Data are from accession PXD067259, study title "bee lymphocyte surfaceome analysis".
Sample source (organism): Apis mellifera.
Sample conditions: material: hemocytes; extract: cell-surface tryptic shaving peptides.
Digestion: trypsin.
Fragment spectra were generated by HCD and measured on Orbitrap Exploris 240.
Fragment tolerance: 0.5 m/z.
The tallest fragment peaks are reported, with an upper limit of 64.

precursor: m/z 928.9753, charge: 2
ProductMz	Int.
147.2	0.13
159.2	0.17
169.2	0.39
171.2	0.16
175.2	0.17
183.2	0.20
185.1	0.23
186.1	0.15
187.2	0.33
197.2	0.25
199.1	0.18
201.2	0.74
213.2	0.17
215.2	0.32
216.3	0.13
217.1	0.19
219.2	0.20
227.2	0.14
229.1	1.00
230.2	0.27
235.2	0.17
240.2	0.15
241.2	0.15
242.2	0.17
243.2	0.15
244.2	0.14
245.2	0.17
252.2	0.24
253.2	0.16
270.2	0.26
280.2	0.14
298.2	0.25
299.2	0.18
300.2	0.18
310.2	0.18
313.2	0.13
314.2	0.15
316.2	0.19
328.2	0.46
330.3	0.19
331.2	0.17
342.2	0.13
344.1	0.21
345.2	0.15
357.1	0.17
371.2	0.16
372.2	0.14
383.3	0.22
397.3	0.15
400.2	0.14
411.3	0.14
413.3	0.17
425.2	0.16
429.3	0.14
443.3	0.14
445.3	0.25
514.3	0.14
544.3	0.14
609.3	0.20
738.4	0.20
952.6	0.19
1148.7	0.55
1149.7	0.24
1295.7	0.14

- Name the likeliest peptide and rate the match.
  DIVFSFPVTIENGQYK (prob. 0.99)

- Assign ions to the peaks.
  147.2 y1 | 201.2 a2 | 229.1 b2 | 310.2 y2 or b3-H2O | 328.2 b3 | 544.3 b5-H2O | 609.3 y5 | 738.4 y6 | 952.6 y8 | 1148.7 y10 | 1149.7 y10 M+1 | 1295.7 y11

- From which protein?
  Malate dehydrogenase (A0A7D5H8A8), residues 282 to 297; it is shared, with other genes numbering 2.

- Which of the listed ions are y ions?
  y1, y5, y6, y8, y10 and y11.

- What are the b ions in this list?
  b2 and b3.